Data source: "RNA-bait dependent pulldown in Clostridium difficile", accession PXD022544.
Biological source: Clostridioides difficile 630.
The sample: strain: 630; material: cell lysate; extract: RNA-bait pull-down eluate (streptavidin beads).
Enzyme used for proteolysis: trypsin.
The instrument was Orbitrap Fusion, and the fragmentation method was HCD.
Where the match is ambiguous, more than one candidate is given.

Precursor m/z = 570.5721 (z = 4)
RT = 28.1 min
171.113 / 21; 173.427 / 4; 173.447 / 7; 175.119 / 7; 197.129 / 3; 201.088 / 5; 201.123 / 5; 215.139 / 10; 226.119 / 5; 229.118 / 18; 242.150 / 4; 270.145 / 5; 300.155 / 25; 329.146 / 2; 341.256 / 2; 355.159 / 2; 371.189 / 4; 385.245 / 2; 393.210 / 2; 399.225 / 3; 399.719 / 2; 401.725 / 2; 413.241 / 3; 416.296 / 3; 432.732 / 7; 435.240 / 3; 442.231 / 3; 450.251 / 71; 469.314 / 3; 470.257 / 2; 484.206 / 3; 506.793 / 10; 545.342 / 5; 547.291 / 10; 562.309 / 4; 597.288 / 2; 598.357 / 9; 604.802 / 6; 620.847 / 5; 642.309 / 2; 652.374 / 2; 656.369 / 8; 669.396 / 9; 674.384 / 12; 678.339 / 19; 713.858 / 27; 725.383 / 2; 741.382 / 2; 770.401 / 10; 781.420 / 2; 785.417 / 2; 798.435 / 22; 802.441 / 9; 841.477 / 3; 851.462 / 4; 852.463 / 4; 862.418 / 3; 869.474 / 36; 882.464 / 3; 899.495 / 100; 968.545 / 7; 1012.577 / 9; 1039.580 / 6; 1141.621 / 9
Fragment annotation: AV internal = 171.113, y1 = 175.119, EA internal = 201.088, VE-CO internal = 201.123, PQ internal = 226.119, VE internal = 229.118, LQ internal = 242.150, EAV internal = 300.155, QEA internal = 329.146, b3 = 341.256, PQE internal = 355.159, y6-NH3^2 = 393.210, VAVE internal = 399.225, b7^2 = 399.719, y6^2 = 401.725, AVEI internal = 413.241, y3 = 416.296, b8^2 = 435.240, LQEA internal = 442.231, y7^2 = 450.251, b4 = 469.314, PQEE internal = 484.206, y8^2 = 506.793, y4 = 545.342, y9-H2O^2 = 562.309, PQEEI internal = 597.288, b5 = 598.357, y10^2 = 620.847, y11^2 = 656.369, b6 = 669.396, y5 = 674.384, PQEEIK internal = 725.383, y6-NH3 = 785.417, b7 = 798.435, y6 = 802.441, a8 = 841.477, b8-H2O = 851.462, b8-H2O+i = 852.463, b8 = 869.474, y7-NH3 = 882.464, y7 = 899.495, b9 = 968.545, y8 = 1012.577, b10 = 1039.580, y9 = 1141.621
Call: KVLQEAEAVAVEIPQEEIKR
Confidence in the match: confident, 99%
PTMs: none; Monoisotopic mass: 2278.2533 Da; Intensity explained: 79%; Backbone bonds with an ion: 16 of 19; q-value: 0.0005; Protein's organism: Clostridioides difficile; Neutral mass: 2278.259 Da